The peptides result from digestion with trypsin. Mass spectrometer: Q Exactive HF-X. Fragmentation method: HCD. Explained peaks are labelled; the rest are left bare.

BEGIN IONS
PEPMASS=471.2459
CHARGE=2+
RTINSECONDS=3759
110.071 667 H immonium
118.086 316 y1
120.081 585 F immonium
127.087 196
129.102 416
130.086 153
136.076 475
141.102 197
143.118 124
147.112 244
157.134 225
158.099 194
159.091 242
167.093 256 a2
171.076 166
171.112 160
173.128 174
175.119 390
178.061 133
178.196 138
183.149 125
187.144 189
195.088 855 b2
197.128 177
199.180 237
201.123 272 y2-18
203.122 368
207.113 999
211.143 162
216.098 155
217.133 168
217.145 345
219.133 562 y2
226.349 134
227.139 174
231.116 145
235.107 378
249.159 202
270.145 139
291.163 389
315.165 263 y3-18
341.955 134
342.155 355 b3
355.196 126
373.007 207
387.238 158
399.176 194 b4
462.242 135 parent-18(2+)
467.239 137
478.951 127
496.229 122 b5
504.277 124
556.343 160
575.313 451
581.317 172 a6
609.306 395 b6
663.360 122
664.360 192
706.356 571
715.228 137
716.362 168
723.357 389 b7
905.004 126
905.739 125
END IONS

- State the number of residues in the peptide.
  Residues: 9.

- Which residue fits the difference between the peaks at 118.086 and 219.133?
  The spacing comes out at 101.047. That corresponds to threonine (T), residue mass 101.048.

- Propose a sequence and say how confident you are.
  GHFGPLNTV
How sure: almost certain, 99%

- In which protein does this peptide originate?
  Eukaryotic translation initiation factor 3 subunit I (TIF34, A0A0F7SN73), residues 285 to 293.

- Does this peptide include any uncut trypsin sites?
  Missed cleavages: none.

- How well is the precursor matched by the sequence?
  The computed m/z is 471.2456; the error is therefore +0.6 ppm.